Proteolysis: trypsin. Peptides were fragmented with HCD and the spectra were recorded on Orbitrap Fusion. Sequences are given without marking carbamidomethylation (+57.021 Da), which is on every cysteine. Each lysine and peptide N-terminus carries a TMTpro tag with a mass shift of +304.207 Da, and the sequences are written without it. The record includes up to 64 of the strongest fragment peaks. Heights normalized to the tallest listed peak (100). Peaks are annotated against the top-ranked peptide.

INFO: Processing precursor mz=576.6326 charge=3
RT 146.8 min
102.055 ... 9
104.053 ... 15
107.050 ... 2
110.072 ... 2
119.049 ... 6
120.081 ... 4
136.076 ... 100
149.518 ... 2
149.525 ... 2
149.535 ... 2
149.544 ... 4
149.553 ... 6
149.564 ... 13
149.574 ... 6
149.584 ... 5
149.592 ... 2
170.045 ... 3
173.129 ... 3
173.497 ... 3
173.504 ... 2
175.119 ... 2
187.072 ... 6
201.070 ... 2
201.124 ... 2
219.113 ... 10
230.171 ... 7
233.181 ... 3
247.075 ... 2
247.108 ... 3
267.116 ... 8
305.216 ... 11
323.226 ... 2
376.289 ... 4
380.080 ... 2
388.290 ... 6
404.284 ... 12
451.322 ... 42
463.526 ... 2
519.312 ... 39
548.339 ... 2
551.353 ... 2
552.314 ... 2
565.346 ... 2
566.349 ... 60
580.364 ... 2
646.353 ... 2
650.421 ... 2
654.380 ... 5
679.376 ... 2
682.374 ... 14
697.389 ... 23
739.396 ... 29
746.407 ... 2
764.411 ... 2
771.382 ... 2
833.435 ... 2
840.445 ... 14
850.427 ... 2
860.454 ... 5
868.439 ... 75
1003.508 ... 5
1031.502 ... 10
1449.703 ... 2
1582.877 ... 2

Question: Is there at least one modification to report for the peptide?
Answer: Negative.

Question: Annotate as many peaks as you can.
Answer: 102.055 (immonium E) | 104.053 (immonium M) | 136.076 (immonium Y) | 187.072 (int(GE)) | 247.075 (int(MD)) | 305.216 (tag ion) | 376.289 (a1) | 404.284 (b1) | 451.322 (y1) | 519.312 (b2) | 548.339 (y2-H2O) | 566.349 (y2) | 654.380 (a3) | 679.376 (y3-H2O) | 682.374 (b3) | 697.389 (y3) | 739.396 (b4) | 840.445 (a5) | 850.427 (b5-H2O) | 860.454 (y4) | 868.439 (b5) | 1003.508 (a6) | 1031.502 (b6)

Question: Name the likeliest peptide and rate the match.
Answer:
1. VDYGEYMDK (near certain)

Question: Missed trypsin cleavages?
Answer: There are none.

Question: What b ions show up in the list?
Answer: b1, b2, b3, b4, b5 and b6.

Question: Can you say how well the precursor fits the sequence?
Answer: We calculate m/z 576.6317, so the error is +1.5 ppm.

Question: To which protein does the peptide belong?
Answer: Single-stranded DNA-binding protein, mitochondrial (Ssbp1, Q9CYR0), residues 114 to 122.